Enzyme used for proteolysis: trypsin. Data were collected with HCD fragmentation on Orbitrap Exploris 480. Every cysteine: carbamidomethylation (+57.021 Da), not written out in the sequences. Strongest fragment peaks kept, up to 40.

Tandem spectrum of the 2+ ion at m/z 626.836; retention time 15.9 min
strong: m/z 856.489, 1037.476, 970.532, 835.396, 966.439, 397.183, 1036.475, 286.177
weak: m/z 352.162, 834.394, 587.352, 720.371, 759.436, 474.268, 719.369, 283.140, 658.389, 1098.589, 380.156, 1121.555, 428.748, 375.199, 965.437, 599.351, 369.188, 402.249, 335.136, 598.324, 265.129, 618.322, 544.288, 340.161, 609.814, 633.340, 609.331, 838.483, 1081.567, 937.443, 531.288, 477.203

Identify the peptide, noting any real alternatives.
* GPQNPTAIVEAR	secure, 99%

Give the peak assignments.
375.199 [y3] | 474.268 [y4] | 587.352 [y5] | 658.389 [y6] | 759.436 [y7] | 856.489 [y8] | 428.748 [y8^2+] | 970.532 [y9] | 1098.589 [y10] | 598.324 [y11^2+] | 283.140 [b3] | 397.183 [b4] | 838.483 [y8-18] | 1081.567 [y10-17] | 265.129 [b3-18] | 380.156 [b4-17] | 369.188 [a4] | 618.322 [precursor-17^2+] | 340.161 [internal PQN]
Probable second peptide in the scan: TIAMDSTEGLGR/2 at m/z 625.80, with 286.177 [b3] | 402.249 [y4] | 531.288 [y5] | 719.369 [y7] | 834.394 [y8] | 965.437 [y9] | 1036.475 [y10]